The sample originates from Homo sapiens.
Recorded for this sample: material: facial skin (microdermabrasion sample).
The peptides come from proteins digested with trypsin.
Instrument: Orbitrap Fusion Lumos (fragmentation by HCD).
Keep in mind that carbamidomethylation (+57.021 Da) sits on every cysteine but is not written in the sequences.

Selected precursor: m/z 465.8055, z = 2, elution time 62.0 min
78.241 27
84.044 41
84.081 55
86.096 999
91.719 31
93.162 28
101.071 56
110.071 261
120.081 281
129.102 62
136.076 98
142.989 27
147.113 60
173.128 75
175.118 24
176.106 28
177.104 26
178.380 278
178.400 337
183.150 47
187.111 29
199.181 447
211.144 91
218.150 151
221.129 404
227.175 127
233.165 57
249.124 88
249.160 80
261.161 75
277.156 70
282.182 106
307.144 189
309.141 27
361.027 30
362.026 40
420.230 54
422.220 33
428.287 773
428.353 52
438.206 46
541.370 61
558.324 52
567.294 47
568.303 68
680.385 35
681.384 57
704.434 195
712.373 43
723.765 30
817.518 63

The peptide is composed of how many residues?
Residues: 8.

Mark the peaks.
{"y1": 147.11, "y2": 218.15, "y4": 428.29, "y5": 541.37, "y6": 704.43, "y7": 817.52, "b2": 227.18, "y1-18": 129.10, "a2": 199.18, "internal IP-28": 183.15, "internal IP": 211.14, "internal LY-28": 249.16, "internal LY": 277.16, "internal PLA": 282.18, "immonium K-17": 84.08, "immonium L/I": 86.10, "immonium Y": 136.08}

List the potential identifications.
LLYIPLAK, probability 99%

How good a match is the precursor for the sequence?
m/z calculated: 465.8048. Resulting error: +1.6 ppm.

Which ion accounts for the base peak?
The signal at m/z 86.096 corresponds to immonium L/I, namely the immonium ion of leucine or isoleucine.

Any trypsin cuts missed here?
Missed sites: 0.